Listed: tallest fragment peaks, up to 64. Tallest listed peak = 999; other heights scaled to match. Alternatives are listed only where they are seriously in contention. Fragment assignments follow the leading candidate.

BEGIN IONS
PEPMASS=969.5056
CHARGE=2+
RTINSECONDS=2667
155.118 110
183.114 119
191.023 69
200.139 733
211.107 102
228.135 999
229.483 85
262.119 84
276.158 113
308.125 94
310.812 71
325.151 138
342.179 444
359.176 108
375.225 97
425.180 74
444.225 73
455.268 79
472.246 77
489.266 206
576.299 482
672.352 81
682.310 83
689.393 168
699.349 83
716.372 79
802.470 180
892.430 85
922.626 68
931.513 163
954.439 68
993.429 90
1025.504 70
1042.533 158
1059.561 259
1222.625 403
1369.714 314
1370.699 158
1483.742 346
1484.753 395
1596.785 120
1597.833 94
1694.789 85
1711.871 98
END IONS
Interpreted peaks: y2+ at 276.158; y3+ at 375.225; y4+ at 489.266; y5+ at 576.299; y6+ at 689.393; y7+ at 802.470; y8+ at 931.513; y9+ at 1059.561; y10+ at 1222.625; y11+ at 1369.714; y12+ at 1483.742; b2+ at 228.135; b3+ at 342.179; b4+ at 455.268; b6+ at 716.372; y4-NH3+ at 472.246; y6-NH3+ at 672.352; y9-NH3+ at 1042.533; b2-NH3+ at 211.107; b3-NH3+ at 325.151; b6-NH3+ at 699.349; a2+ at 200.139; internal NF at 262.119; internal NFY at 425.180; y12+ M+1 at 1484.753
Candidates:
#1 NLNLNFYQELLSNVEK, firm
Calculated mass: 1936.9894 Da; Precursor mass error: +3.7 ppm; Bond coverage: 13 of 15; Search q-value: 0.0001; Order taken from the database: N1-L2, E15-K16

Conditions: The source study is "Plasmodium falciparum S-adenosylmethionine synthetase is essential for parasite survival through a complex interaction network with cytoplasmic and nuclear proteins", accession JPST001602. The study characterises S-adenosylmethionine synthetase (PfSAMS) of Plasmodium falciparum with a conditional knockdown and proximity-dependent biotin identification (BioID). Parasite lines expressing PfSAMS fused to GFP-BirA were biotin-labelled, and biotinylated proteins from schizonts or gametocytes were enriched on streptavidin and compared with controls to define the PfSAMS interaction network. Conditions of this sample: organism: Plasmodium falciparum; strain: NF54; extract: streptavidin pull-down of biotinylated proteins; method: nanoLC-MS/MS Orbitrap Exploris 480 DDA positive mode. The peptides result from digestion with trypsin. For these spectra the fragmentation method was HCD.